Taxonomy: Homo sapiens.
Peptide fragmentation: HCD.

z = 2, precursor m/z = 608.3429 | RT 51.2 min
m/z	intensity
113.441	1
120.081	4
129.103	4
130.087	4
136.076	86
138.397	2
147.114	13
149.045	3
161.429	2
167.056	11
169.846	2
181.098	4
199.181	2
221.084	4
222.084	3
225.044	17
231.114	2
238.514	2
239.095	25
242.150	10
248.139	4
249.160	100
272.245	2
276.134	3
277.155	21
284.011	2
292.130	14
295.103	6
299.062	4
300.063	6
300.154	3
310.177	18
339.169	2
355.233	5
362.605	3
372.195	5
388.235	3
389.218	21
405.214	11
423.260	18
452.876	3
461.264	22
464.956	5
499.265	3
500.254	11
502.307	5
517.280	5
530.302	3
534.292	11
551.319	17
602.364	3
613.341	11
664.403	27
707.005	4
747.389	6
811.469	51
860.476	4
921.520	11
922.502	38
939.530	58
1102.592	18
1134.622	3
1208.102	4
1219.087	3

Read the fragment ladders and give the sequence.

Precursor at m/z 608.3429 and 2+, hence neutral mass 1214.671 Da.

y ladder from the C-terminus, baseline water + proton = 19.018:
y1 147.114: +128.096 = K
y2 310.177: +163.063 = Y
y3 423.260: +113.083 = L/I
y4 551.319: +128.059 = Q
y5 664.403: +113.084 = L/I
y6 811.469: +147.066 = F
y7 939.530: +128.061 = Q
y8 1102.592: +163.062 = Y
Delta (MH+ - last y): 113.09 = L/I

We read the b series from the N-terminus, starting from a proton (1.007):
b2 277.155: +276.148 = a gap that could be L/I + Y
b3 405.214: +128.059 = Q

Peptide match LYQFIQLYK; calc. mass 1214.670 Da. Note that the steps do not separate L from I.

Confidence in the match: secure, 99%
Fragment assignments: [(120.081, "imm. F"), (129.103, "y1-H2O"), (130.087, "y1-NH3"), (136.076, "imm. Y"), (147.114, "y1"), (242.150, "IQ internal"), (248.139, "QF-CO internal"), (249.160, "a2"), (276.134, "QF internal"), (277.155, "b2"), (292.130, "YQ internal"), (310.177, "y2"), (355.233, "IQL internal"), (389.218, "QFI internal"), (405.214, "b3"), (423.260, "y3"), (517.280, "QFIQ internal"), (534.292, "y4-NH3"), (551.319, "y4"), (664.403, "y5"), (811.469, "y6"), (922.502, "y7-NH3"), (939.530, "y7"), (1102.592, "y8")]